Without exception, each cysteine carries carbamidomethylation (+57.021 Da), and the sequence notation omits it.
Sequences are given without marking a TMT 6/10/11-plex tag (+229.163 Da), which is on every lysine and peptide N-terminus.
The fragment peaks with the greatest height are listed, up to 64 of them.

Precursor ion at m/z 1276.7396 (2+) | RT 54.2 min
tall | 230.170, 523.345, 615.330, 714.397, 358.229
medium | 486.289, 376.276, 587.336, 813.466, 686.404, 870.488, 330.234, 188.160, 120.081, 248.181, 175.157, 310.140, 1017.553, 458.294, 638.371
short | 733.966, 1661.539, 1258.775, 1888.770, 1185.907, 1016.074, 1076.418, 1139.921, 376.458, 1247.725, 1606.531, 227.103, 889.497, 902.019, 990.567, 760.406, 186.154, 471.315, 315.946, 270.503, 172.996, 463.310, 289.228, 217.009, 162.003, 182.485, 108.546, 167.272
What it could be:
* QQEVVGFLEANKIDFK 99%
Intensity explained: 76%
Protein: SH3 domain-binding glutamic acid-rich protein (Sh3bgr, Q9WUZ7)
Location: 20-35
Taxon: Mus musculus
Observed mass: 2551.465 Da
Fragment annotation:
m/z 376.276: y1
m/z 523.345: y2
m/z 638.371: y3
m/z 358.229: b1
m/z 486.289: b2
m/z 615.330: b3
m/z 714.397: b4
m/z 813.466: b5
m/z 870.488: b6
m/z 1017.553: b7
m/z 330.234: a1
m/z 458.294: a2
m/z 587.336: a3
m/z 686.404: a4
m/z 120.081: Imm-F
m/z 230.170: tag ion

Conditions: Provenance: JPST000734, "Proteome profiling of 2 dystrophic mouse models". Organism: Mus musculus. Sample conditions: strain: C57BL/6 background; material: tibialis anterior muscle; health: mixed: healthy and Duchenne muscular dystrophy models; time: 16 weeks of age; multiplexed genotypes: wild type, mdx, mdx52 (3 mice each); fraction: IEF fraction 62. Digestion enzyme: trypsin. The instrument in this experiment was Q Exactive; ions were fragmented by HCD.